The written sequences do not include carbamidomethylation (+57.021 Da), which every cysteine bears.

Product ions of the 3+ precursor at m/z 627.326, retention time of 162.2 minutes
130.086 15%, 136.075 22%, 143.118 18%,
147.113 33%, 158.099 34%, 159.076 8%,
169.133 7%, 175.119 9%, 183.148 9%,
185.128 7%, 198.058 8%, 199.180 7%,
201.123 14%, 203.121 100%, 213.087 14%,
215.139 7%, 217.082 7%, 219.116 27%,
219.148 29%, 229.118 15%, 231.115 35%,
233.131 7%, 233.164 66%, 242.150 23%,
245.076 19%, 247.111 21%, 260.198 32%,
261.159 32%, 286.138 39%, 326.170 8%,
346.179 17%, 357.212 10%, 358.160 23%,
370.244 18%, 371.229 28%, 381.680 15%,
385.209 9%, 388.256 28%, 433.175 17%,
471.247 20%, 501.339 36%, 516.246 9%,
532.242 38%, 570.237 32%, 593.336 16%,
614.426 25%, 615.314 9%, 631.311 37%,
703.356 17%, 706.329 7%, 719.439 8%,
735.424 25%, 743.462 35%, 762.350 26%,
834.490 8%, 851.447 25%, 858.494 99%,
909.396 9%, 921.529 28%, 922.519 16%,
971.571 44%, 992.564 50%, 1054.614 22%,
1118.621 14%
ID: M(+15.99)VVDAVMM(+15.99)LDELLQLK - 98%
Molecular formula: C81H142N18O26S3; Theoretical neutral mass: 1878.9505 Da; Matched intensity: 47%; Backbone bonds with an ion: 13 of 15; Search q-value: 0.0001; Protein's organism: Mus musculus; Stretches of unproven order: M1-V2, D4-A5
Ion assignments: 130.086: y1-NH3; 147.113: y1; 219.116: a2; 247.111: b2; 260.198: y2; 286.138: internal-VDA; 346.179: b3; 358.160: internal-LDE; 370.244: y3-H2O; 371.229: y3-NH3; 385.209: internal-VVDA; 388.256: y3; 471.247: internal-LDEL; 501.339: y4; 532.242: b5; 614.426: y5; 631.311: b6; 743.462: y6; 762.350: b7; 858.494: y7; 909.396: b8; 971.571: y8; 1054.614: y9-CH4SO; 1118.621: y9

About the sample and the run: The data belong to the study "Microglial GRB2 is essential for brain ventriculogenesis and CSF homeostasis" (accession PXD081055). Species: Mus musculus. Conditions of this sample: material: whole brain; genotype: microglia-specific Grb2 knockout (Cx3cr1-Cre Grb2 fl/fl); health: hydrocephalus. Enzymatic digestion was performed using trypsin. Spectra were acquired by HCD fragmentation; the instrument was Q Exactive Plus.